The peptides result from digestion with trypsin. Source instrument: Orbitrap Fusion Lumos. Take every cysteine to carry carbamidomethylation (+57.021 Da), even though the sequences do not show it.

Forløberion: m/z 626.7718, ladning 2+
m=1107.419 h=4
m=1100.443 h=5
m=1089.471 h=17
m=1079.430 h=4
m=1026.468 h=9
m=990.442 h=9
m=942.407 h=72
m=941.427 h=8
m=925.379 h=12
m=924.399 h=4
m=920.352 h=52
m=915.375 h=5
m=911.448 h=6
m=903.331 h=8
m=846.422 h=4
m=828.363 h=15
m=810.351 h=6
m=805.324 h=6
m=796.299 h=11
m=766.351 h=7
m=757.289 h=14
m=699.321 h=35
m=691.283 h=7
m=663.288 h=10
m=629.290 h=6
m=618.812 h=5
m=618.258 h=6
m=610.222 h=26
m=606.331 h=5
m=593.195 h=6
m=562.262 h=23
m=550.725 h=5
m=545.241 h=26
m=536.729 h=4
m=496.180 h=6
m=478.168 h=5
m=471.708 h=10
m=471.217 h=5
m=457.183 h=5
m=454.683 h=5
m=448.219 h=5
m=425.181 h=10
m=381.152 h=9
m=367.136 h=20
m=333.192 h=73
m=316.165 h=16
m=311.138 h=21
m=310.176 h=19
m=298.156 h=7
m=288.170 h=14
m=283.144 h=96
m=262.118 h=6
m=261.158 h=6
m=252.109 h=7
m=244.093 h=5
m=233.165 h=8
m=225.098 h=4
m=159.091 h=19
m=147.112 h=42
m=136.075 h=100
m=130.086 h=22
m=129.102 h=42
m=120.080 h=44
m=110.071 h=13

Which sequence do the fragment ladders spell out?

From precursor m/z 626.7718 and charge 2+, the neutral mass comes to 1251.529 Da.

y ions read from the C-terminal end; the starting point is water plus a proton (19.018):
y1 147.112: +128.094 = K
y2 333.192: +186.080 = W
y3 448.219: +115.027 = D
y4 562.262: +114.043 = N
y5 699.321: +137.059 = H
y6 828.363: +129.042 = E
y7 942.407: +114.044 = N
y8 1089.471: +147.064 = F
Final y -> MH+: 163.07 = Y

Starting from a proton (1.007), the b series reads from the N-terminus:
b2 311.138: +310.131 = perhaps F + Y (order unknown)
b3 425.181: +114.043 = N
b5 691.283: +266.102 = perhaps E + H (order unknown)
b6 805.324: +114.041 = N
b7 920.352: +115.028 = D
Difference between MH+ less water and the last b ion: 314.17 = perhaps K + W (order unknown)

So the match is YFNEHNDWK, and its mass works out to 1251.531 Da.

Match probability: 0.99
Assignments: 110.071 -> immonium H, 120.080 -> immonium F, 129.102 -> y1-H2O+, 130.086 -> y1-NH3+, 136.075 -> immonium Y, 147.112 -> y1+, 159.091 -> immonium W, 244.093 -> internal NE, 252.109 -> internal HN, 262.118 -> internal FN, 283.144 -> a2+, 311.138 -> b2+, 316.165 -> y2-NH3+, 333.192 -> y2+, 367.136 -> internal HND, 381.152 -> internal NEH, 425.181 -> b3+, 448.219 -> y3+, 471.708 -> y7++, 496.180 -> internal EHND, 536.729 -> y8-NH3++, 545.241 -> y8++, 562.262 -> y4+, 618.258 -> precursor-NH3++, 663.288 -> a5+, 691.283 -> b5+, 699.321 -> y5+, 805.324 -> b6+, 810.351 -> y6-H2O+, 828.363 -> y6+, 903.331 -> b7-NH3+, 920.352 -> b7+, 924.399 -> y7-H2O+, 925.379 -> y7-NH3+, 942.407 -> y7+, 1089.471 -> y8+
Probably co-isolated: FLSHHGFDYK [z=2] - 261.158 -> b2+, 310.176 -> y2+, 629.290 -> y5+, 766.351 -> y6+, 941.427 -> b8+, 990.442 -> y8+